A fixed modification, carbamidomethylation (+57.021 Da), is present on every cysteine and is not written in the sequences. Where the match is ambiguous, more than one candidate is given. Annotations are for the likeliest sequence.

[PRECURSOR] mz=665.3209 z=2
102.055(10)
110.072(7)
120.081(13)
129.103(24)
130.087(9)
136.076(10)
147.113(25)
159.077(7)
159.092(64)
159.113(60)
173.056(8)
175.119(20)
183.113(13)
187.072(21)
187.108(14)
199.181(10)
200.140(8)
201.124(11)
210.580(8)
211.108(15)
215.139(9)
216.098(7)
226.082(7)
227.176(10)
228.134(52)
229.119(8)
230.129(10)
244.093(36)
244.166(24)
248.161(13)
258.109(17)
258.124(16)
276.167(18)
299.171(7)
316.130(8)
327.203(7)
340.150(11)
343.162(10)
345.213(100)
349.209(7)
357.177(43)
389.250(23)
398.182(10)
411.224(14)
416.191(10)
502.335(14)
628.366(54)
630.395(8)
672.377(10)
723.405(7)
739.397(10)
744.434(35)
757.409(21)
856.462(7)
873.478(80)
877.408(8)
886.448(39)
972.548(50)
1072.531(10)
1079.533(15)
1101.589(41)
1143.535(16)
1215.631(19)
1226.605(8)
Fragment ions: 159.113 a2, 147.113 y1, 129.103 y1-18, 1143.535 y10, 1079.533 y10-64, 187.108 b2, 248.161 y2, 120.081 immonium F, 130.087 y1-17, 723.405 y6, 349.209 y3
Proposed sequence: SVGDTM(+15.99)FNLTTK
Reliability: 90%
Could also be: none
Mods: oxidation on M6
Monoisotopic mass: 1328.6282 Da
Share of listed intensity explained: 16%
Backbone bonds with an ion: 5 of 11
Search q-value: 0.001
Measured neutral mass: 1328.627 Da
Residues the ladder does not order: S1-V2, G3-M6, F7-L9

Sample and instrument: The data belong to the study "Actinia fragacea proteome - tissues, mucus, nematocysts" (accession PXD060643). The sample was sourced from Actinia fragacea. Conditions of this sample: extract: SDT buffer protein extract, trypsin digest. The sample was digested using trypsin. Instrument: Q Exactive HF (fragmentation by HCD).